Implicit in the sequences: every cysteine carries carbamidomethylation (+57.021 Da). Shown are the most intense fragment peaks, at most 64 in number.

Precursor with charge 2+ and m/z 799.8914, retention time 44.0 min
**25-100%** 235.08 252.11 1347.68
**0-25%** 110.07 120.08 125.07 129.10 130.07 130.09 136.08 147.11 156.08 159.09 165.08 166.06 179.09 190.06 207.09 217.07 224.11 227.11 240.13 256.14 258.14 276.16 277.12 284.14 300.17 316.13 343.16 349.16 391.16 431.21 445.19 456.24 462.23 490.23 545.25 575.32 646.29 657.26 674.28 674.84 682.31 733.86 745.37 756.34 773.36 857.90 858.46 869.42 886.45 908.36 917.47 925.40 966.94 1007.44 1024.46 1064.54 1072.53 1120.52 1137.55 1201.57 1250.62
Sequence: NHPWFNEVIWEK
Confidence: 0.99
Modifications: none
Intensity explained: 78%
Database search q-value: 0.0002
Protein match: cAMP-dependent protein kinase type 3 (TPK3, P05986)
Taxon: Saccharomyces cerevisiae
Residues whose order the peaks leave open: N1-H2, N6-E7
Fragment assignments: {"110.07": "Imm-H", "120.08": "Imm-F", "129.10": "y1-18", "130.09": "y1-17", "147.11": "y1", "159.09": "Imm-W", "224.11": "a2", "235.08": "b2-17", "252.11": "b2", "256.14": "internal PW-28", "258.14": "y2-18", "276.16": "y2", "284.14": "internal PW", "300.17": "internal IW", "316.13": "internal WE", "343.16": "internal NEV", "349.16": "b3", "391.16": "internal FNE", "431.21": "internal PWF", "456.24": "internal NEVI", "462.23": "y3", "490.23": "internal FNEV", "545.25": "internal PWFN", "575.32": "y4", "682.31": "b5", "733.86": "y11-18^2", "773.36": "internal PWFNEV", "908.36": "b7-17", "917.47": "y7", "925.40": "b7", "1007.44": "b8-17", "1024.46": "b8", "1064.54": "y8", "1120.52": "b9-17", "1137.55": "b9", "1250.62": "y9", "1347.68": "y10"}

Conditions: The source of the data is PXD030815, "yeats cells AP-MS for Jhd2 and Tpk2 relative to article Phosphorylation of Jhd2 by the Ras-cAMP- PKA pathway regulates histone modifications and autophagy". Organism of origin: Saccharomyces cerevisiae. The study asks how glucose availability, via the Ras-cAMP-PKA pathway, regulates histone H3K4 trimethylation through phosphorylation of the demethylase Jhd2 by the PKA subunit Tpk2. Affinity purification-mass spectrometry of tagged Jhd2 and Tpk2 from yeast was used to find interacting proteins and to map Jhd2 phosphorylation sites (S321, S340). Sample details: material: affinity-purified protein complexes from cell lysate; medium: YPD rich medium; time: grown to OD600 1.0; extract: anti-FLAG or IgG bead affinity purification, on-bead trypsin digest. Proteins were proteolysed with trypsin. Measured on Q Exactive HF (HCD).